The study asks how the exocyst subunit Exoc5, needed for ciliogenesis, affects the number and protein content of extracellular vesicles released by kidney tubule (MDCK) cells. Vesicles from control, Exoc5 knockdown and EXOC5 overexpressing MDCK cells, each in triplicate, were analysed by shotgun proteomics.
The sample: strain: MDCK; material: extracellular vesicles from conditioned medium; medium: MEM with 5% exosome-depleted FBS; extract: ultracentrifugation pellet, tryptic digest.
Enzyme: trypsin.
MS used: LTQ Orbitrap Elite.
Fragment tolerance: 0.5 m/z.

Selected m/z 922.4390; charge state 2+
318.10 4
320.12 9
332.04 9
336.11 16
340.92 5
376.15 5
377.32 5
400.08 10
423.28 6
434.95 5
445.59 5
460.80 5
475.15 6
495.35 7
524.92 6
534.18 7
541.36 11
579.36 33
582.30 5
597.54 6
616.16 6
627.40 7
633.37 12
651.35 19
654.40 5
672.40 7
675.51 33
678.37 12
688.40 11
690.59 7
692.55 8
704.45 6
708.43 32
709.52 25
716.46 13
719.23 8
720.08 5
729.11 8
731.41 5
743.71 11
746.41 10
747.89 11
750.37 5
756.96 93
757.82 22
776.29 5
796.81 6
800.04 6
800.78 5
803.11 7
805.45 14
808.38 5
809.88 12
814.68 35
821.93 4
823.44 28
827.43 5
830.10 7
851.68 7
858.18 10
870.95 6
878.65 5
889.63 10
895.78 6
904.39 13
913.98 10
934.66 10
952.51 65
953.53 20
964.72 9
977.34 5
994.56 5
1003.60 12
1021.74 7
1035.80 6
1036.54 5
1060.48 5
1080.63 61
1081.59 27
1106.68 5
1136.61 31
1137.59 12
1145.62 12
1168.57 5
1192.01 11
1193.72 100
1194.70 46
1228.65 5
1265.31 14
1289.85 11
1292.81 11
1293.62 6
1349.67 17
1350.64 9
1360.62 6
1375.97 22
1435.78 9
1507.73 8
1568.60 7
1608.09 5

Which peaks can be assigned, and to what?
579.36 -> y5, 708.43 -> y6, 823.44 -> y7, 952.51 -> y8, 1080.63 -> y9, 1193.72 -> y10, 597.54 -> y10^2+, 1292.81 -> y11, 1349.67 -> y12, 675.51 -> y12^2+, 756.96 -> y13^2+, 814.68 -> y14^2+, 332.04 -> b3, 495.35 -> b4, 651.35 -> b6, 1136.61 -> b10, 1435.78 -> b13, 534.18 -> b5-H2O, 746.41 -> b7-H2O, 1003.60 -> b9-H2O, 633.37 -> b6-H2O or b11^2+, 805.45 -> y7-H2O or y14-H2O^2+, 953.53 -> y8 isotope, 1081.59 -> y9 isotope, 1137.59 -> b10 isotope, 1194.70 -> y10 isotope, 1293.62 -> y11 isotope, 1350.64 -> y12 isotope

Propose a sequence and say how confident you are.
{"SEDYGVLKEDEGIAYR": 0.99}

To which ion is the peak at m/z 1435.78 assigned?
The peak at m/z 1435.78 is b13: the first 13 residues (SEDYGVLKEDEGI), charge 1+.

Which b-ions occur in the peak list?
b3, b4, b6, b10 and b13.